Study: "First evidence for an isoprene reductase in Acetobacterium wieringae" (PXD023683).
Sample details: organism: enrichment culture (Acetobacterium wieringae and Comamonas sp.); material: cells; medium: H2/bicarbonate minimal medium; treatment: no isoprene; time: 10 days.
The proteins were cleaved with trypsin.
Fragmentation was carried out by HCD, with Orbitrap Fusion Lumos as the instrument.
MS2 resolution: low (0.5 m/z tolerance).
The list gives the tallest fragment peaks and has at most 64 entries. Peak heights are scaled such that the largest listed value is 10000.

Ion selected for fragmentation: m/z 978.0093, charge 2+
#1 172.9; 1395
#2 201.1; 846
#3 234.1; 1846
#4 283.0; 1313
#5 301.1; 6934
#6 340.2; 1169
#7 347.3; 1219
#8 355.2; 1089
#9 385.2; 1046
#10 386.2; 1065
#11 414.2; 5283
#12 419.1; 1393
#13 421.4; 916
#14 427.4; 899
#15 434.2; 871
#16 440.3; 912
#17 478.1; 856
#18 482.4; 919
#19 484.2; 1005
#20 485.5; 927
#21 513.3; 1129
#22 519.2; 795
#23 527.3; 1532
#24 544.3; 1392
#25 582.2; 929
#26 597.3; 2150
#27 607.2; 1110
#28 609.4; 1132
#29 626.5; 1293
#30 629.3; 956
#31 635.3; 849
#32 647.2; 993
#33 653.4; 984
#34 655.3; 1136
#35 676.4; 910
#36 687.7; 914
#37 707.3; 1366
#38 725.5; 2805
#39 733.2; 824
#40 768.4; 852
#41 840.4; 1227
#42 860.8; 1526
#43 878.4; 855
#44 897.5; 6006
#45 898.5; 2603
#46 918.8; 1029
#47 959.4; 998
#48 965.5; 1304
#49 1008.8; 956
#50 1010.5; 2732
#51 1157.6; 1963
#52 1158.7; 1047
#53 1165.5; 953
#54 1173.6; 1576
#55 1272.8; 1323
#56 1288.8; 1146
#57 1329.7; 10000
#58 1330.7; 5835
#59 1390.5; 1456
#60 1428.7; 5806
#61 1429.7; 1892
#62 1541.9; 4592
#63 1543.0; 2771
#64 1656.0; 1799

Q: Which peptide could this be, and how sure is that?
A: TAQILVGDFLGDQYSLSK
ID confidence: 99%

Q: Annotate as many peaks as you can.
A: y2+ at 234.1, b3+ at 301.1, y3+ at 347.3, a4+ at 386.2, b4+ at 414.2, y4+ at 434.2, b5+ at 527.3, y5+ at 597.3, b6-NH3+ at 609.4, b6+ at 626.5, y6-H2O+ at 707.3, y6+ at 725.5, y7+ at 840.4, y8+ at 897.5, y8+ iso1 at 898.5, y9+ at 1010.5, y10+ at 1157.6, y10+ iso1 at 1158.7, y11+ at 1272.8, y12+ at 1329.7, y12+ iso1 at 1330.7, y13+ at 1428.7, y13+ iso1 at 1429.7, y14+ at 1541.9, y14+ iso1 at 1543.0

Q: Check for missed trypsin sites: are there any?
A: No missed cleavages.

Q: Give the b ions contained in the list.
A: b3, b4, b5 and b6.

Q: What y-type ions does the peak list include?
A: y2, y3, y4, y5, y6, y7, y8, y9, y10, y11, y12, y13 and y14.

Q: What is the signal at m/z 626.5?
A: Peak at m/z 626.5, assigned b6+: the first 6 residues (TAQILV), charge 1+.